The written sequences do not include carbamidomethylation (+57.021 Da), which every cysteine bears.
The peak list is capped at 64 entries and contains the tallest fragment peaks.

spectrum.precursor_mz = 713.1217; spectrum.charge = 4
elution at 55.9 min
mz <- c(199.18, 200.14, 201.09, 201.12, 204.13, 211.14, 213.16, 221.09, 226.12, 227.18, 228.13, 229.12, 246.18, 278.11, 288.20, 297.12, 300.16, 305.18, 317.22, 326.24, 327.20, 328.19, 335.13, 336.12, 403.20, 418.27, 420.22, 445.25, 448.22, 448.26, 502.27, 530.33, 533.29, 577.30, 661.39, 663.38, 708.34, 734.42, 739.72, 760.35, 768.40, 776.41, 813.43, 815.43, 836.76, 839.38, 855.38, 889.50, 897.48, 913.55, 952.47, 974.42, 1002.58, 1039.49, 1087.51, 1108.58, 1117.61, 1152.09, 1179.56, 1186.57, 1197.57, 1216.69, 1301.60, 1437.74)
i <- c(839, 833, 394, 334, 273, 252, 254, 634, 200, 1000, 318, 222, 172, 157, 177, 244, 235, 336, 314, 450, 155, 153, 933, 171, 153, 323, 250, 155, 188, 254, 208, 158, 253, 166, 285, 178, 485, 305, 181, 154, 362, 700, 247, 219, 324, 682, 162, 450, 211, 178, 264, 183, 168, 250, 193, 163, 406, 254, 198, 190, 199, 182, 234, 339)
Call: GYNIVSGSTEN[Deamidated]HLFLVDLIDKDITGK (80%); else GYNIVSGSTENHLFLVDLIDKDITGK isolated at M+1 (5%); else another sequence or form (15%)
The 1 Da shift has two readings: isotope or deamidation.
From protein: Serine hydroxymethyltransferase (glyA, B6EHX0); Protein positions: 305-330; Protein's organism: Aliivibrio salmonicida; Precursor neutral mass: 2848.458 Da
Fragment ions (top candidate): 201.12 (y4-NH3^2), 204.13 (y2), 221.09 (b2), 305.18 (y3), 327.20 (NIV internal), 328.19 (LVD internal), 335.13 (b3), 418.27 (y4), 420.22 (a4), 445.25 (y8^2), 448.22 (b4), 533.29 (y5), 661.39 (y6), 768.40 (y21^3), 776.41 (y7), 889.50 (y8), 1002.58 (y9), 1108.58 (y20^2), 1117.61 (y10), 1152.09 (y21^2), 1216.69 (y11)

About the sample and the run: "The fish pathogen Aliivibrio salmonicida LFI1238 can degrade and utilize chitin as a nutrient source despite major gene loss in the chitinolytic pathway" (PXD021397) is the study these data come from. Material from Aliivibrio salmonicida LFI1238 was analysed. Sample conditions: strain: LFI1238; medium: minimal medium with 1% beta-chitin as sole carbon source; time: mid-exponential phase. The proteins had been digested by trypsin. Peptides were fragmented with HCD and the spectra were recorded on Q Exactive.